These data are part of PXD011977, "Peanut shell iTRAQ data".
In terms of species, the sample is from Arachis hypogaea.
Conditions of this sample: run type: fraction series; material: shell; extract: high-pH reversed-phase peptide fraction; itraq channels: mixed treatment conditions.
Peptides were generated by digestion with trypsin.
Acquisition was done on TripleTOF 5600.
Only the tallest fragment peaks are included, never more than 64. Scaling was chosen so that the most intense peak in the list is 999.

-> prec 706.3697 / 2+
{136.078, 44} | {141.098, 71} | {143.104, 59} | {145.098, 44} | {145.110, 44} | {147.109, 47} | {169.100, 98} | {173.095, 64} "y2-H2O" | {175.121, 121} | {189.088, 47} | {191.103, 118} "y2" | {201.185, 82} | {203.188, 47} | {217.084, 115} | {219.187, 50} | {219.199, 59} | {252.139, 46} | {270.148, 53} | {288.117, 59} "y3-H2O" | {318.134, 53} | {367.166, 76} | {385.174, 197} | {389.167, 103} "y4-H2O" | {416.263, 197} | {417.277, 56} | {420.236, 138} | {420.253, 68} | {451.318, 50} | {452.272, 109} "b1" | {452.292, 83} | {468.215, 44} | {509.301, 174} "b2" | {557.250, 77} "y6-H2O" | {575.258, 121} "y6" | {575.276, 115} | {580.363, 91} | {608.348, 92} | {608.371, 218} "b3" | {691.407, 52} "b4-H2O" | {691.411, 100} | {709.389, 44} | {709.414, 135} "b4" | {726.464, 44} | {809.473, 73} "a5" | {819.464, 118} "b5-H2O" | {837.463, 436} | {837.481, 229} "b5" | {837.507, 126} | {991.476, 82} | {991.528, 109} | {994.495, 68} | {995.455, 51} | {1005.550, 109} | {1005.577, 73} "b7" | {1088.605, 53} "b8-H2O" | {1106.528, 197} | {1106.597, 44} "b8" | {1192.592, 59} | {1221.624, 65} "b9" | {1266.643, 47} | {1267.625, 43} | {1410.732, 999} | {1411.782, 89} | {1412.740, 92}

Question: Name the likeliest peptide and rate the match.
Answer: (+304.21)-FGVTQPATDTA
How sure: 99%

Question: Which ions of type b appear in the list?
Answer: b1, b2, b3, b4, b5, b7, b8 and b9.

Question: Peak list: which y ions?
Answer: y2 and y6.